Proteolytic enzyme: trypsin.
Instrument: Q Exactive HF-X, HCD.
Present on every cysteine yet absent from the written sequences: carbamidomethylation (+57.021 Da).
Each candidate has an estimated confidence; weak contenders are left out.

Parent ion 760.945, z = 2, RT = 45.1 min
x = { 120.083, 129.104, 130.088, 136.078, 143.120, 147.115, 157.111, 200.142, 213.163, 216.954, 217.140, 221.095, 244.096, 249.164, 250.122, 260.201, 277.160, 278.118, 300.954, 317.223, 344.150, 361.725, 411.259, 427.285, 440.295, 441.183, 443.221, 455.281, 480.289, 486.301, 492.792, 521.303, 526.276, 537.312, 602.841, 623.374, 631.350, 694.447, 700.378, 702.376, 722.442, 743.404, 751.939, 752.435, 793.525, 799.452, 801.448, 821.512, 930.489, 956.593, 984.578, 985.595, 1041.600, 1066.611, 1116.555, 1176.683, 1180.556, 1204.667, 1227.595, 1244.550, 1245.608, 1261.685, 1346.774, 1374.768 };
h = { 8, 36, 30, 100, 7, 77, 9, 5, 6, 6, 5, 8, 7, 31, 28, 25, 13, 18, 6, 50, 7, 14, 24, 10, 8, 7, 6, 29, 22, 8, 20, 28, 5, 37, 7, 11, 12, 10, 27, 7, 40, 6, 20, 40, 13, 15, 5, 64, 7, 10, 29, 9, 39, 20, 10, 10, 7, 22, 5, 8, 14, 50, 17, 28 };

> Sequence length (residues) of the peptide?
The peptide is 15 residues long.

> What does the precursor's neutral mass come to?
It comes to 1519.875 Da, via (m/z − 1.00728) × 2.

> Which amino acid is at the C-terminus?
K = lysine.

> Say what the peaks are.
129.104 -> y1-18; 130.088 -> y1-17; 136.078 -> imm. Y; 147.115 -> y1; 221.095 -> int(YG); 260.201 -> y2; 278.118 -> int(GYG); 317.223 -> y3; 361.725 -> b8^2+; 411.259 -> b9^2+; 427.285 -> a5; 441.183 -> int(YGYG); 455.281 -> b5; 480.289 -> y4; 492.792 -> b10^2+; 521.303 -> b11^2+; 537.312 -> y5; 602.841 -> b12^2+; 623.374 -> b7; 631.350 -> b13^2+; 694.447 -> a8; 700.378 -> y6; 722.442 -> b8; 751.939 -> p-18^2+; 752.435 -> p-17^2+; 799.452 -> y7; 821.512 -> b9; 984.578 -> b10; 1041.600 -> b11; 1066.611 -> y10; 1204.667 -> b12; 1261.685 -> b13; 1346.774 -> a14; 1374.768 -> b14

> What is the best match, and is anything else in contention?
RAGAVPAVVYGYGIK (confidence 99%)

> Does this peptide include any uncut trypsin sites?
Count: 1. Location: after R1.

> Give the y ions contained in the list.
y1, y2, y3, y4, y5, y6, y7 and y10.